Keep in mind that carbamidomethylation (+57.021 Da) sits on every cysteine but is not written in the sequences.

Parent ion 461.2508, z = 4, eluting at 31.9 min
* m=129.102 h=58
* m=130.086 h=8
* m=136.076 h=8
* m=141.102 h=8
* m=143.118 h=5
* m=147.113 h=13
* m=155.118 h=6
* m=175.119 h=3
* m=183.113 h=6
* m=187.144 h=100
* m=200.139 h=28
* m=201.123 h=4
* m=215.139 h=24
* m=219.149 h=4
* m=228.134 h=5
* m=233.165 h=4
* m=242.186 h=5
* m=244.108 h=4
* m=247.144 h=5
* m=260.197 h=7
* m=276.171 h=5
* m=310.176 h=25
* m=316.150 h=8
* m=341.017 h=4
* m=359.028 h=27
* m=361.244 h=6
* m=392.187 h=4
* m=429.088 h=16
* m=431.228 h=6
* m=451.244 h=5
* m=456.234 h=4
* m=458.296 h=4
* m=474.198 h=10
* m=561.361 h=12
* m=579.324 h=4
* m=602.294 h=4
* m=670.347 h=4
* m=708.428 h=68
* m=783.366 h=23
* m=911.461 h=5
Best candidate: NIFKSDIIKPFNDYK
Estimated probability: 90%
Calculated monoisotopic mass: 1840.9723 Da
Precursor error: +1.0 ppm
Bond coverage: 6 of 14
Organism: Aliivibrio salmonicida
Measured neutral mass: 1840.974 Da
Fragment annotation: y1-H2O (129.102), y1-NH3 (130.086), imm Y (136.076), y1 (147.113), a2 (200.139), b2 (228.134), y2 (310.176), int SDI (316.150), y6++ (392.187), y7++ (456.234), int PFND (474.198), y11++ (670.347), y6 (783.366), y7 (911.461)

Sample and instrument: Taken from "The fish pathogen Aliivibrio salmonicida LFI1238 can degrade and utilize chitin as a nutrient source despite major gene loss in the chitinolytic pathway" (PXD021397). Organism of origin: Aliivibrio salmonicida LFI1238. Recorded for this sample: strain: LFI1238; medium: minimal medium with 1% beta-chitin as sole carbon source; time: mid-exponential phase. Digest: trypsin. Instrument = Q Exactive; fragmentation = HCD.